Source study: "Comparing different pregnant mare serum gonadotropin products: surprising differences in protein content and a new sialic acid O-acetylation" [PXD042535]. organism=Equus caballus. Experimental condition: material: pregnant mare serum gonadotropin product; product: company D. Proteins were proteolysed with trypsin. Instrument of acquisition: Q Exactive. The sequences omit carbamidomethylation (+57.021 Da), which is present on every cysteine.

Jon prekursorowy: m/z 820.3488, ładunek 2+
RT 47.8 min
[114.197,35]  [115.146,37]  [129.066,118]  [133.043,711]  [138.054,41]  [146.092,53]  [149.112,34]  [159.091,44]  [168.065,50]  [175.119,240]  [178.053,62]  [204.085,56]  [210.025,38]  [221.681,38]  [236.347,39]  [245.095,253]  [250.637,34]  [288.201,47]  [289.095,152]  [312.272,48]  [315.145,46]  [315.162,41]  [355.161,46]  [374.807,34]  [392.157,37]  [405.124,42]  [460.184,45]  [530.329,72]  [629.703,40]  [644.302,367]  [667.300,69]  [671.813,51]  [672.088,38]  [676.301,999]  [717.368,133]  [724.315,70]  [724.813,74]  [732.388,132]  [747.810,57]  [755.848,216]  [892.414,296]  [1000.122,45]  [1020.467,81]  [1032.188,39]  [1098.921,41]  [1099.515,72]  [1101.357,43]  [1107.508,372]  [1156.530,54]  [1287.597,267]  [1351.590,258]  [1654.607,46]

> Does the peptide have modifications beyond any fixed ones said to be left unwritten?
Yep: oxidation on M5.

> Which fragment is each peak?
b2 (129.066), immonium C(cam) (133.043), y1 (175.119), PM[Oxidation] internal (245.095), y2 (288.201), b3 (289.095), CPM[Oxidation] internal (405.124), PM[Oxidation]SQ internal (460.184), y4 (530.329), y11-CH4SO^2 (644.302), y11-H2O^2 (667.300), y11^2 (676.301), y6 (732.388), y12-NH3^2 (747.810), y7 (892.414), y8 (1020.467), y9 (1107.508), y11-CH4SO (1287.597), y11 (1351.590)

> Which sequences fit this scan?
- GACPM[Oxidation]SQCSDEIIR: secure

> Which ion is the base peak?
Peak at m/z 676.301, assigned y11^2: the last 11 residues (PMSQCSDEIIR), charge 2+.

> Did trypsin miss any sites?
No, none.

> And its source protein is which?
Ig-like domain-containing protein (A0A3Q2I4H3), residues 91 to 104 (shared; other genes: 3).

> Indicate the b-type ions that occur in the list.
b2 and b3.